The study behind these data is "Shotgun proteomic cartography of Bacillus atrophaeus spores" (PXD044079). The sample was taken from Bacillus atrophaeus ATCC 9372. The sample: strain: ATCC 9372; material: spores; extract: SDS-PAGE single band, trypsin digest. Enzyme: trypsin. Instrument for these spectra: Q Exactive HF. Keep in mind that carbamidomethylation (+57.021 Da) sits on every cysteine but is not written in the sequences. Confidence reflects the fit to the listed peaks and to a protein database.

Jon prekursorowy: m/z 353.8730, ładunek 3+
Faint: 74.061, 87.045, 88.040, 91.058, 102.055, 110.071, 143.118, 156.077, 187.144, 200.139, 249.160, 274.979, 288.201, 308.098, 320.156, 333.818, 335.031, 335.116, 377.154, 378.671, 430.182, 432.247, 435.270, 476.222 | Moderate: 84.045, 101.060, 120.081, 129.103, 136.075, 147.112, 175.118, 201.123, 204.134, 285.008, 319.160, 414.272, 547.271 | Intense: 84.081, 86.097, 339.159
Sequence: KATLVDIDGK (99%)
Modified residues: none
Theoretical neutral mass: 1058.5972 Da
Mass error: -0.0 ppm
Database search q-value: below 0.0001
Species: Bacillus atrophaeus
Precursor neutral mass: 1058.597 Da
Marked peaks: 147.11 is y1, 74.06 is y1^2, 204.13 is y2, 319.16 is y3, 432.25 is y4, 547.27 is y5, 200.14 is b2, 414.27 is b4, 129.10 is y1-H2O, 84.08 is imm K-NH3, 86.10 is imm L/I, 88.04 is imm D